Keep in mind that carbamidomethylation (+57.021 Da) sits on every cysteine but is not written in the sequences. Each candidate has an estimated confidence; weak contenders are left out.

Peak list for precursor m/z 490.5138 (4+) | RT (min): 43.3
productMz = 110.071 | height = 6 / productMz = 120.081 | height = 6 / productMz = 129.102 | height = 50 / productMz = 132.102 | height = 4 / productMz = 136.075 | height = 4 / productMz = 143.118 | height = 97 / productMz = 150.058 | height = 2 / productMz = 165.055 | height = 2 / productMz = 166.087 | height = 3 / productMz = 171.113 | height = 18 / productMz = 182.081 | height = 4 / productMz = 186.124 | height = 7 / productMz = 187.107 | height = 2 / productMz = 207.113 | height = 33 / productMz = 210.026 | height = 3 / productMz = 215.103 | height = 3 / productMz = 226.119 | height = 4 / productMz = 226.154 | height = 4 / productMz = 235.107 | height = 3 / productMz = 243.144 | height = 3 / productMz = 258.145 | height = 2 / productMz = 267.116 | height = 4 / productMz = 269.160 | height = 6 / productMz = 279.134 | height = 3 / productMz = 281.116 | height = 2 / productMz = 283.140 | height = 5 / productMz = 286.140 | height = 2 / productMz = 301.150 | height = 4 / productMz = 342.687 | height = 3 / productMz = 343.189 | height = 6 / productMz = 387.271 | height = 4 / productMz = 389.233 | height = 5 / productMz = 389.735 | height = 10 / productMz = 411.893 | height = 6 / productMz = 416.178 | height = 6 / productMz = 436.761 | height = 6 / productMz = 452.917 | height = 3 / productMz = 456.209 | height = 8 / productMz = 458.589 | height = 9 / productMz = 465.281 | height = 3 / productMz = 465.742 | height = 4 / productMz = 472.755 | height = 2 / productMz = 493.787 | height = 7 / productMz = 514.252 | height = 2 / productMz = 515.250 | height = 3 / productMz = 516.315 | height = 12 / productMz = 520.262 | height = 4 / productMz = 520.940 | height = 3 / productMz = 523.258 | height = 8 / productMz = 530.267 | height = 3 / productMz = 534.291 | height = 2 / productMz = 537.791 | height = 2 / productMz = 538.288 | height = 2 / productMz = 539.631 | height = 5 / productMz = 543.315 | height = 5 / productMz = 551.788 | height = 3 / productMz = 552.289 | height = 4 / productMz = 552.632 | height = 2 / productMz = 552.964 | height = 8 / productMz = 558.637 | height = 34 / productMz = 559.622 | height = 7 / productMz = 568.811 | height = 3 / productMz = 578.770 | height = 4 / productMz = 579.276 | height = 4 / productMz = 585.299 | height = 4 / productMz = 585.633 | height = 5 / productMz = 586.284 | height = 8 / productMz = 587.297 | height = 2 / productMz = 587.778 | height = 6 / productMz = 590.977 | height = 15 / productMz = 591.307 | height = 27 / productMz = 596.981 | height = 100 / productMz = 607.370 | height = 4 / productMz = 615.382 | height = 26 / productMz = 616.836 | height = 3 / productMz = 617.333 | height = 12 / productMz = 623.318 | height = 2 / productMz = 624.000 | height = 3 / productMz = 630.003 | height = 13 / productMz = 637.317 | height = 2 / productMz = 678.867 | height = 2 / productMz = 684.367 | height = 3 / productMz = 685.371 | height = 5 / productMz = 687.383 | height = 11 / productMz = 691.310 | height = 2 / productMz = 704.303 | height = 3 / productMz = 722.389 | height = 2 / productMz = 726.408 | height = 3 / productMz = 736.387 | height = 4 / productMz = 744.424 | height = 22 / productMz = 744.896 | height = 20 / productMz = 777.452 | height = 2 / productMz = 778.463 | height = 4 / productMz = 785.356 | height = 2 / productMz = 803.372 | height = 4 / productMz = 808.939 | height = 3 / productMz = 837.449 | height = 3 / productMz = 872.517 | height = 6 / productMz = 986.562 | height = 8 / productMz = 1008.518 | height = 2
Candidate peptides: {"AVDGKDCKVNKEVERVL": "very strong"}
Precursor error: +0.3 ppm
Intensity explained: 56%
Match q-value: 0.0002
Protein match: Glutamine amidotransferase-like class 1 domain-containing protein 3, mitochondrial (GATD3, P0DPI2)
Taxon: Homo sapiens
Observed mass: 1958.026 Da
Residues the ladder does not order: R15-V16
Annotation: [(132.102, "y1+"), (143.118, "a2+"), (171.113, "b2+"), (186.124, "int GK"), (187.107, "int VD-CO"), (215.103, "int VD"), (243.144, "int NK"), (258.145, "a3+"), (286.140, "b3+"), (301.150, "int DGK"), (387.271, "y3+"), (416.178, "int DGKD"), (436.761, "y7++"), (458.589, "y11+++"), (472.755, "y16++++"), (493.787, "y8++"), (516.315, "y4+"), (539.631, "y13+++"), (543.315, "y9++"), (558.637, "y14+++"), (586.284, "b6+"), (596.981, "y15+++"), (607.370, "y10++"), (615.382, "y5+"), (630.003, "y16+++"), (678.867, "y11-NH3++"), (687.383, "y11++"), (726.408, "y6-H2O+"), (736.387, "y12-NH3++"), (744.424, "y6+"), (744.896, "y12++"), (808.939, "y13++"), (837.449, "y14++"), (872.517, "y7+"), (986.562, "y8+")]

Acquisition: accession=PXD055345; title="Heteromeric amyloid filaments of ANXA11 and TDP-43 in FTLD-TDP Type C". Derived from Homo sapiens. The sample: material: prefrontal cortex, sarkosyl-insoluble filament extract; clinical group: FTLD-TDP type C; extract: sarkosyl-insoluble, chymotrypsin digest; fraction: 2. The digestion used chymotrypsin. Acquired on Q Exactive Plus with HCD.